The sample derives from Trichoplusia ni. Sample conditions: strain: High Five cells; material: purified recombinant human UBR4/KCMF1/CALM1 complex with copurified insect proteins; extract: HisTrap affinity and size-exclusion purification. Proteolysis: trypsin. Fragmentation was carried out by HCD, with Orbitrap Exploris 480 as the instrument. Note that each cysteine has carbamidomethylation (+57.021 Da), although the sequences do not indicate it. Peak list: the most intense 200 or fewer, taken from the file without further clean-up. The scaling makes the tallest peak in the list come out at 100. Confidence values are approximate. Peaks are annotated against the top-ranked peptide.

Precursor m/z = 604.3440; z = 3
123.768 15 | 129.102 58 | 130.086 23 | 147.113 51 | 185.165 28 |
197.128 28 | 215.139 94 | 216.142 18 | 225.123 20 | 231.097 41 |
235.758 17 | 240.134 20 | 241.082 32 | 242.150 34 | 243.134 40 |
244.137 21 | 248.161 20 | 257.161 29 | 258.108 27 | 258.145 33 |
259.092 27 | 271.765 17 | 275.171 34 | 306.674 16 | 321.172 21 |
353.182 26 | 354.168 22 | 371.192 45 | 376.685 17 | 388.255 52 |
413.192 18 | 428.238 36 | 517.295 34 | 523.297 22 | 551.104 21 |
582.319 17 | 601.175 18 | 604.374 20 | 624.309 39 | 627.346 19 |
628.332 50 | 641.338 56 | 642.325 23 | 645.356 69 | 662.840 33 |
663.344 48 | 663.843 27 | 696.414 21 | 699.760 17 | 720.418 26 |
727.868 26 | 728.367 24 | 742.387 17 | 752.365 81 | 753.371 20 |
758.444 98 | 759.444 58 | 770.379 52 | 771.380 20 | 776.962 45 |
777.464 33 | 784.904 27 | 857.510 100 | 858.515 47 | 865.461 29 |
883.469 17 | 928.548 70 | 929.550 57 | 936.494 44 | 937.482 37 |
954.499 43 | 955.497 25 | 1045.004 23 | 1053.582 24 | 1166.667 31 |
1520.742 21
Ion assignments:
* 147.11 = y_1
* 275.17 = y_2
* 388.26 = y_3
* 517.30 = y_4
* 645.36 = y_5
* 758.44 = y_6
* 857.51 = y_7
* 928.55 = y_8
* 720.42 = y_12 2+
* 776.96 = y_13 2+
* 259.09 = b_2
* 642.33 = b_5
* 770.38 = b_6
* 883.47 = b_7
* 954.50 = b_8
* 1053.58 = b_9
* 1166.67 = b_10
* 129.10 = y_1-H2O
* 130.09 = y_1-NH3
* 257.16 = y_2-H2O
* 258.15 = y_2-NH3
* 627.35 = y_5-H2O
* 628.33 = y_5-NH3
* 241.08 = b_2-H2O
* 354.17 = b_3-H2O
* 624.31 = b_5-H2O
* 752.37 = b_6-H2O
* 376.69 = b_6-H2O 2+
* 865.46 = b_7-H2O
* 936.49 = b_8-H2O
* 937.48 = b_8-NH3
* 231.10 = a_2
* 742.39 = a_6
* 215.14 = internal EL-CO
* 225.12 = internal EL-H2O
* 242.15 = internal QI
* 243.13 = internal EL
* 258.11 = internal QE
* 353.18 = internal LQE-H2O
* 371.19 = internal LQE
* 216.14 = internal EL-CO isotope
* 753.37 = b_6-H2O isotope
* 759.44 = y_6 isotope
* 771.38 = b_6 isotope
* 777.46 = y_13 2+ isotope
* 858.52 = y_7 isotope
* 929.55 = y_8 isotope
* 955.50 = b_8 isotope
Peptide call: EELNRQIAVLQELQK (confidence 0.90)
PTMs: none; Molecular formula: C78H135N23O26; Monoisotopic mass: 1809.9949 Da; Explained intensity: 74%; Cleavages seen: 12 of 14; Species: Trichoplusia ni; Measured neutral mass: 1810.010 Da